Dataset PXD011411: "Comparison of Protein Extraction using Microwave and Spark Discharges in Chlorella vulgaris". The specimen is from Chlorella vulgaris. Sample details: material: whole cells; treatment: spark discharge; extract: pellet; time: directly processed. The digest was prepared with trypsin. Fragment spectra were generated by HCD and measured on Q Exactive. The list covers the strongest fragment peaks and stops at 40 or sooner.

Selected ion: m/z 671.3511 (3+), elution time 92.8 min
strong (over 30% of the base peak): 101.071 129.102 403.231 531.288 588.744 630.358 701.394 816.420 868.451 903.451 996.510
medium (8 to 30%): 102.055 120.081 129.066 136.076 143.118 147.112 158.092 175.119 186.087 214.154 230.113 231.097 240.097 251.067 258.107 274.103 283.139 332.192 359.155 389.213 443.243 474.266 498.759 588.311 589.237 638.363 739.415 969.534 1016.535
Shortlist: {"[Carbamidomethyl]-AGNKPITEQISDAVGAAGQK": 0.75}
Neutral mass: 2011.031 Da
Fragment annotation: y1+ at 147.112 | y3+ at 332.192 | y4+ at 403.231 | y5+ at 474.266 | y6+ at 531.288 | y7+ at 630.358 | y8+ at 701.394 | y9+ at 816.420 | y10+ at 903.451 | y11+ at 1016.535 | b1+ at 129.066 | b2+ at 186.087 | b6+ at 638.363 | b7+ at 739.415 | b8+ at 868.451 | b9+ at 996.510 | b9++ at 498.759 | y1-H2O+ at 129.102 | a1+ at 101.071 | a2+ at 158.092 | int EQ-CO at 230.113 | int TE at 231.097 | int EQ-H2O at 240.097 | int EQ at 258.107 | int SDA at 274.103 | int TEQ at 359.155 | imm E at 102.055